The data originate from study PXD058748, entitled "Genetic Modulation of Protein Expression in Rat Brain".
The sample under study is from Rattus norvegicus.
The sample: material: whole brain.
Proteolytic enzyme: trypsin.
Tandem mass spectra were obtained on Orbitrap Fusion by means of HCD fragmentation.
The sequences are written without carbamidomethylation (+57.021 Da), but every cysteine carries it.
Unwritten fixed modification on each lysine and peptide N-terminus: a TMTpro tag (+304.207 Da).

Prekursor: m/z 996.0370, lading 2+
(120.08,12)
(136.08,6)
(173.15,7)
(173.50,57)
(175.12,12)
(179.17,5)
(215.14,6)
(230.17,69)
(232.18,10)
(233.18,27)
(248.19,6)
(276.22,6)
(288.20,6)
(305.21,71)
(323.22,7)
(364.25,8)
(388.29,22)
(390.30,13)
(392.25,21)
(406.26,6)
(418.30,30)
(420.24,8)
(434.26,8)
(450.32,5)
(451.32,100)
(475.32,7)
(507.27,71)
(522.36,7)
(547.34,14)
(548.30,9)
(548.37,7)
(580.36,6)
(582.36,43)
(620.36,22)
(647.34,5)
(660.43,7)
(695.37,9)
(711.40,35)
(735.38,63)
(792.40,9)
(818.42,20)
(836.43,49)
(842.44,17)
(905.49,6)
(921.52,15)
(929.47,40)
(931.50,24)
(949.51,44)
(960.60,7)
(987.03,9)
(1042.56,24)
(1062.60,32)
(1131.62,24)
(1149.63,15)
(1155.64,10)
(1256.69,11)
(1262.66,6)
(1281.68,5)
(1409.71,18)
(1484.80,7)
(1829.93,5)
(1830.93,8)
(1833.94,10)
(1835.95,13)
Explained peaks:
451.32: y1 +K
582.36: y2 +M
711.40: y3 +E
842.44: y4 +M
929.47: y5 +S
1042.56: y6 +L
1155.64: y7 +L
1256.69: y8 +T
1484.80: y10 +LD
392.25: b1 +S
507.27: b2 +D
620.36: b3 +L
735.38: b4 +D
836.43: b5 +T
949.51: b6 +L
1062.60: b7 +L
1149.63: b8 +S
1409.71: b10 +ME
818.42: b5-H2O
931.50: b6-H2O
1131.62: b8-H2O
1262.66: b9-H2O
364.25: a1
921.52: a6
987.03: parent-H2O²⁺
215.14: int. TL
305.21: whole tag
Proposed peptide: SDLDTLLSMEMK
Est. probability: 99%
Close rivals: none
Theoretical neutral mass: 1990.0612 Da
Error: -0.9 ppm
Cleavages seen: 11 of 11
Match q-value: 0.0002
From protein: Engulfment and cell motility 2 (Elmo2, A0A8I6G6K9)
Position in protein: 691-702
Species: Rattus norvegicus
Stretches of unproven order: none